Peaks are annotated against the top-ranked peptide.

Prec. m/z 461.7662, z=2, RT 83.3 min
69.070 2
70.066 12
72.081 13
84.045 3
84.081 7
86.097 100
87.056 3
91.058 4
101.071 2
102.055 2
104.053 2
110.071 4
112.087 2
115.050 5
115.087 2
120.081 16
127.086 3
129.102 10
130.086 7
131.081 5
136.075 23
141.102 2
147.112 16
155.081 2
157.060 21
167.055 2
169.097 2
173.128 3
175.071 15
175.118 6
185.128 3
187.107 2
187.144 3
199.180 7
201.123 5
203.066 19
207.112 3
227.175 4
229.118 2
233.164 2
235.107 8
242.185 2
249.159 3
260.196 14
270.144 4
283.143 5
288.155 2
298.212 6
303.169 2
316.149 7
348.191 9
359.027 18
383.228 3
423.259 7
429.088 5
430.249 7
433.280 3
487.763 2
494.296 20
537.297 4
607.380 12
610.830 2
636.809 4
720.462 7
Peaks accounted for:
ion	m/z
y1+ +K	147.112
y2+ +I	260.196
y3+ +Y	423.259
y4+ +A	494.296
y5+ +I	607.380
y6+ +L	720.462
b2+ +SD	203.066
b3+ +L	316.149
y1-H2O+	129.102
y1-NH3+	130.086
y2-H2O+	242.185
a2+	175.071
a3+	288.155
internal-IA	185.128
internal-LI-CO	199.180
internal-DL-CO	201.123
internal-AY-CO	207.112
internal-LI	227.175
internal-DL	229.118
internal-AY	235.107
internal-LIA	298.212
internal-IAY	348.191
immonium K-NH3	84.081
immonium L/I	86.097
immonium Y	136.075
Rank 1: SDLIAYIK
Match probability: 99%
Other contenders: none
Formula: C43H71N9O13
Calculated monoisotopic mass: 921.5171 Da
Mass error: +0.8 ppm
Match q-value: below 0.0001
Observed mass: 921.518 Da

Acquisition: Sample source (organism): Sparus aurata. Recorded for this sample: material: skin mucus; treatment: hypoxia. Digest: trypsin. Spectra were acquired on Q Exactive.